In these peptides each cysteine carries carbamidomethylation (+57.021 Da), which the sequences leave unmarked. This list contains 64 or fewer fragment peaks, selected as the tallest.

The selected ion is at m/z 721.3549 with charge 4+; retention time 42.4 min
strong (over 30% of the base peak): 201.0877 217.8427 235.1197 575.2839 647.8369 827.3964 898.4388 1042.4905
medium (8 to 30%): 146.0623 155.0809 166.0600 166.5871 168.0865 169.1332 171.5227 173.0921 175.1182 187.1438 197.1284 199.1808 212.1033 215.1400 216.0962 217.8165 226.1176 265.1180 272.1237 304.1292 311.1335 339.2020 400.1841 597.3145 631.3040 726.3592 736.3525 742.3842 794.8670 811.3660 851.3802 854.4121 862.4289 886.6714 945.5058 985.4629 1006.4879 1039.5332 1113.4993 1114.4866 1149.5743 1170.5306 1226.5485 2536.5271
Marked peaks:
175.1182 → y1
647.8369 → b12++
736.3525 → y7
794.8670 → y14++
851.3802 → y8
1226.5485 → y11
Candidate: RRVPVSQPGMADPHQLFDDTSSAQSR
Confidence: 60%
Precursor neutral mass: 2881.390 Da

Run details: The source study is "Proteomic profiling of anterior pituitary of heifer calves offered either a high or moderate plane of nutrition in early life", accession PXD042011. The sample was prepared from Bos taurus. Conditions of this sample: material: anterior pituitary; time: 21 weeks of age. The proteins underwent trypsin digestion. Peptides were fragmented with HCD and the spectra were recorded on Q Exactive HF.